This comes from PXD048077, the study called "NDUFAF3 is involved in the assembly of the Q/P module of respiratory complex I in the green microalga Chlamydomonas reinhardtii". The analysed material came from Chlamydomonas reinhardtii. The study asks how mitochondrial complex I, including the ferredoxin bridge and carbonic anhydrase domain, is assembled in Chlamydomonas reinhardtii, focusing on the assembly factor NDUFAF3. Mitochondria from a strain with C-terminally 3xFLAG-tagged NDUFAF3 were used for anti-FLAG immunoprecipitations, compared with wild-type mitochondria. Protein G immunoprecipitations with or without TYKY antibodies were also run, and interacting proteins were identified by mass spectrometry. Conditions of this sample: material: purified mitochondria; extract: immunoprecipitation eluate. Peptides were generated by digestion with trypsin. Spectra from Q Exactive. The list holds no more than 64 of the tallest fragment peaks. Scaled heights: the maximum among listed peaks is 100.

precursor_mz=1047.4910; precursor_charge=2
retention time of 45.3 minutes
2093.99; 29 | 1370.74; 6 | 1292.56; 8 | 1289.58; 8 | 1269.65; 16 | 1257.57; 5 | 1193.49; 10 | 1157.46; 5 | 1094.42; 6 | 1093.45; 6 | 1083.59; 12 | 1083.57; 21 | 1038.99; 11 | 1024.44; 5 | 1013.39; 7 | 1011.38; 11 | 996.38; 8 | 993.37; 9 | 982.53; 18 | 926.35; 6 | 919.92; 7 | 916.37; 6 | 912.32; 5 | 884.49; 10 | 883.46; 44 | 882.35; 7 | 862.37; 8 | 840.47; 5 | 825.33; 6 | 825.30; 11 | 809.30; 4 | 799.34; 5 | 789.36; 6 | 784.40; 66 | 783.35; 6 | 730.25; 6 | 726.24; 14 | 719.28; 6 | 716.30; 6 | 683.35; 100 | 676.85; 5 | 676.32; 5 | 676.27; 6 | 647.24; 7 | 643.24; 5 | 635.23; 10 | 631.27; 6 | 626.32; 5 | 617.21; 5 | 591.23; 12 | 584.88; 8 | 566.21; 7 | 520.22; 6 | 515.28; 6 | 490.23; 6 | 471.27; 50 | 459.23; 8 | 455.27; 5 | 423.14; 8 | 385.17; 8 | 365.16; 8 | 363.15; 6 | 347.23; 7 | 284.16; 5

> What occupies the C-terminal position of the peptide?
Arginine, written R.

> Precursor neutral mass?
Result 2092.967 Da; calc: (m/z − 1.00728) × 2.

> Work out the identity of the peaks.
423.14 internal FDC[Carbamidomethyl], 471.27 y4, 566.21 b5, 626.32 y11-H2O^2, 683.35 y6, 726.24 b6, 784.40 y7, 825.30 b7, 883.46 y8, 982.53 y9, 993.37 b8-H2O, 1011.38 b8, 1038.99 prec-NH3^2, 1083.57 y10, 1094.42 b9-H2O, 1193.49 b10-H2O, 1269.65 y11, 1292.56 b11-H2O

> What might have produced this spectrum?
TDSFDC[Carbamidomethyl]VWTVVTPDPAQR
Confidence: secure

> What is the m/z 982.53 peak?
You are looking at y9 at m/z 982.53, which corresponds to the last 9 residues (VVTPDPAQR), charge 1+.

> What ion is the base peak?
m/z 683.35, ion y6, the last 6 residues (PDPAQR), charge 1+.

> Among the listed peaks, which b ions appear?
b5, b6, b7 and b8.